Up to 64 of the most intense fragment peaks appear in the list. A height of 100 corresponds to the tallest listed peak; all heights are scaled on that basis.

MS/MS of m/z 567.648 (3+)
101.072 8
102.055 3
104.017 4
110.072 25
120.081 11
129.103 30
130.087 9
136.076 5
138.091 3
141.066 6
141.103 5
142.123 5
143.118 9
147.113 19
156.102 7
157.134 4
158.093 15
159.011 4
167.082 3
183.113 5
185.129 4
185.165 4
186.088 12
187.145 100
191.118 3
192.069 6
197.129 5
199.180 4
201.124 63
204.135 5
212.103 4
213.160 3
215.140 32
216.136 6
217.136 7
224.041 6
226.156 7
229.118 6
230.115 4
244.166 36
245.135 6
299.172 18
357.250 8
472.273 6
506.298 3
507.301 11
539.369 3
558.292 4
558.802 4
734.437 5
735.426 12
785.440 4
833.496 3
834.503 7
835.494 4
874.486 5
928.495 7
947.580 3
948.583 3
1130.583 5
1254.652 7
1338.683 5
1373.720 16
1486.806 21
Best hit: TLLTESKE[Methyl]EAIDLPK (prob. 0.80)
Ions assigned:
m/z 187.145: a2
m/z 201.124: internal ID-CO
m/z 244.166: y2
m/z 215.140: b2
m/z 129.103: y1-H2O
m/z 1486.806: y13
m/z 147.113: y1
m/z 1373.720: y12
m/z 130.087: y1-NH3
m/z 357.250: y3
m/z 928.495: y8
m/z 226.156: y2-H2O
m/z 1254.652: y11-H2O
m/z 216.136: internal SK
m/z 229.118: internal ID
m/z 472.273: y4
m/z 197.129: b2-H2O
m/z 785.440: y7
m/z 157.134: internal AI-CO
m/z 185.129: internal AI
m/z 102.055: imm. E

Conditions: Organism(s): Bacillus subtilis subsp. subtilis str. 168. The sample: strain: 168. The protease here was trypsin. Acquired on Q Exactive.